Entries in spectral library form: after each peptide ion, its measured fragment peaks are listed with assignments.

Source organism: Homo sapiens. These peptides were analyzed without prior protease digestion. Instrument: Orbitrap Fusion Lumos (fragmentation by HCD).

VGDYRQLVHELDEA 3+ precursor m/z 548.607
116.070 42
118.086 31
120.080 58
123.116 25
129.102 135 a2
133.086 147
136.075 46 imm. Y
157.097 25 b2
161.044 69
177.112 53
178.258 999
187.107 71
201.087 76 y2-H2O
202.107 47
495.220 47 internal HELD
531.267 36
534.781 71 b9++
577.801 57
599.303 139 b10++
611.345 128
624.261 26
642.327 26
655.845 42 b11++
663.823 69
664.325 70
695.409 78
701.385 37
709.405 145
713.359 371 b12++
728.347 67
751.950 52
755.360 40
757.926 29
763.871 68 y13-H2O++
765.949 84
772.870 69 y13++
777.878 124 b13++
778.381 145 b13++ isotope
832.431 49 b7
931.498 101 b8
Est. probability: 99%